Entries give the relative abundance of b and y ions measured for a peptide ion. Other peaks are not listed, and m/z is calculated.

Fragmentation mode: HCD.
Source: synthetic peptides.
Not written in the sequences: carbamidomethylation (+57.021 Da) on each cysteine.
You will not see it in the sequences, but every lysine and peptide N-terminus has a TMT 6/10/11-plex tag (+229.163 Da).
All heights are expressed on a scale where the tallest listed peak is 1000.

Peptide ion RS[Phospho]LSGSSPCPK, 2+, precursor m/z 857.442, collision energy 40
376.276 <210>(y1) 386.271 <380>(b1)
473.328 <1000>(y2) 633.359 <100>(y3)
730.412 <440>(y4) 904.476 <70>(y6)
961.497 <60>(y7) 1048.529 <50>(y8)
1161.614 <50>(y9)

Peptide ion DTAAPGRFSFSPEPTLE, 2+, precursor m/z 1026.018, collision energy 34
148.060 <90>(y1) 261.145 <350>(y2)
345.197 <760>(b1) 362.192 <90>(y3)
446.245 <380>(b2) 459.245 <750>(y4)
517.282 <620>(b3) 523.285 <20>(b8++)
566.801 <60>(b9++) 588.319 <890>(b4)
640.335 <90>(b10++) 683.851 <210>(b11++)
685.340 <120>(y6) 732.378 <80>(b12++)
742.393 <40>(b6) 767.880 <10>(y14++)
772.372 <50>(y7) 796.899 <1000>(b13++)
845.425 <210>(b14++) 895.949 <450>(b15++)
898.494 <30>(b7) 952.491 <230>(b16++)
1006.473 <30>(y9) 1045.563 <10>(b8)
1132.595 <20>(b9) 1279.663 <30>(b10)
1309.642 <10>(y11) 1366.695 <110>(b11)
1463.717 <250>(y13) 1534.754 <90>(y14)
1592.791 <170>(b13) 1605.791 <70>(y15)
1689.843 <10>(b14) 1706.838 <140>(y16)

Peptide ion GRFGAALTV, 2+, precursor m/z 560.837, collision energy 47
118.086 <467>(y1) 219.134 <1000>(y2)
287.192 <111>(b1) 324.195 <289>(b4++)
359.714 <755>(b5++) 395.232 <911>(b6++)
443.293 <178>(b2) 451.774 <222>(b7++)
502.298 <44>(b8++) 647.383 <156>(b4)
718.420 <711>(b5) 789.457 <556>(b6)
902.541 <44>(b7)

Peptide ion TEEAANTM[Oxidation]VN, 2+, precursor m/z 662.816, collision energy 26
133.061 <233>(y1) 232.129 <452>(y2)
379.165 <123>(y3) 460.260 <82>(b2)
589.303 <96>(b3) 660.340 <329>(b4)
731.377 <616>(b5) 845.420 <726>(b6)
946.468 <562>(b7) 1093.503 <1000>(b8)

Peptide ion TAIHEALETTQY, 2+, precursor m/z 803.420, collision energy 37
182.081 <50>(y1) 310.140 <20>(y2)
331.218 <50>(b1) 402.255 <240>(b2)
426.742 <1000>(b6++) 483.285 <150>(b7++)
515.339 <620>(b3) 547.806 <130>(b8++)
598.330 <30>(b9++) 652.398 <250>(b4)
781.441 <290>(b5) 852.478 <250>(b6)
965.562 <90>(b7) 1094.604 <80>(b8)
1195.652 <10>(b9)

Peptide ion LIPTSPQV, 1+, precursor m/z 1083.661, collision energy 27
343.198 <170>(y3) 343.254 <220>(b1)
430.230 <50>(y4) 456.338 <1000>(b2)
628.330 <500>(y6) 654.439 <120>(b4)
741.471 <530>(b5) 966.582 <80>(b7)

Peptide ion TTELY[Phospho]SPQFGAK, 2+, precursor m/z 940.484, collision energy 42
331.218 <490>(b1) 376.276 <660>(y1)
432.266 <320>(b2) 447.313 <270>(y2)
504.334 <540>(y3) 561.308 <1000>(b3)
651.403 <390>(y4) 674.392 <460>(b4)
779.461 <60>(y5) 876.514 <400>(y6)
917.422 <170>(b5) 963.546 <140>(y7)
1004.454 <100>(b6) 1206.576 <20>(y8)
1229.565 <30>(b8)

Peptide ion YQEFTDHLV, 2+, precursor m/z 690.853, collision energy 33
231.170 <60>(y2) 368.229 <80>(y3)
393.234 <40>(b1) 483.256 <20>(y4)
521.292 <40>(b2) 575.772 <1000>(b7++)
584.304 <20>(y5) 632.314 <250>(b8++)
650.335 <140>(b3) 731.372 <10>(y6)
797.403 <80>(b4) 898.451 <100>(b5)
1013.478 <860>(b6) 1150.537 <50>(b7)

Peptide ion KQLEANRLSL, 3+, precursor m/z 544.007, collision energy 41
132.102 <250>(y1) 219.134 <263>(y2)
294.218 <303>(b1++) 358.247 <579>(b2++)
414.789 <368>(b3++) 479.310 <1000>(b4++)
488.319 <92>(y4) 514.829 <500>(b5++)
571.850 <750>(b6++) 587.428 <145>(b1)
602.362 <105>(y5) 649.901 <53>(b7++)
673.399 <303>(y6) 802.442 <316>(y7)
915.526 <145>(y8) 957.613 <53>(b4)
1043.584 <171>(y9) 1142.693 <66>(b6)

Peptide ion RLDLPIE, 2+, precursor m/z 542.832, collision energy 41
148.060 <118>(y1) 261.145 <59>(y2)
358.197 <176>(y3) 364.237 <265>(b4++)
386.271 <147>(b1) 412.763 <1000>(b5++)
469.305 <59>(b6++) 499.355 <59>(b2)
614.382 <1000>(b3) 727.466 <382>(b4)

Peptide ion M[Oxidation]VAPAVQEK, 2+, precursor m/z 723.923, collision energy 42
376.276 <770>(y1) 377.206 <490>(b1)
450.771 <60>(y6++) 476.274 <220>(b2)
505.318 <450>(y2) 547.311 <180>(b3)
633.377 <610>(y3) 644.364 <30>(b4)
715.401 <80>(b5) 732.445 <270>(y4)
803.482 <110>(y5) 814.469 <50>(b6)
900.535 <1000>(y6) 971.572 <310>(y7)
1070.641 <110>(y8)

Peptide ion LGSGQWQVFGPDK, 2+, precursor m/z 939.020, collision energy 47
343.254 <630>(b1) 376.276 <1000>(y1)
400.276 <360>(b2) 487.308 <280>(b3)
491.303 <50>(y2) 544.329 <310>(b4)
588.355 <160>(y3) 645.377 <280>(y4)
672.388 <560>(b5) 792.445 <100>(y5)
858.467 <160>(b6) 891.514 <20>(y6)
986.526 <170>(b7) 1085.594 <20>(b8)

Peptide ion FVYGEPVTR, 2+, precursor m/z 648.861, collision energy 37
175.119 <490>(y1) 276.167 <80>(y2)
375.235 <10>(y3) 377.239 <600>(b1)
472.288 <930>(y4) 476.307 <440>(b2)
601.330 <20>(y5) 639.370 <270>(b3)
658.352 <160>(y6) 696.392 <360>(b4)
821.415 <330>(y7) 825.434 <1000>(b5)
920.484 <310>(y8) 922.487 <110>(b6)
1021.556 <80>(b7)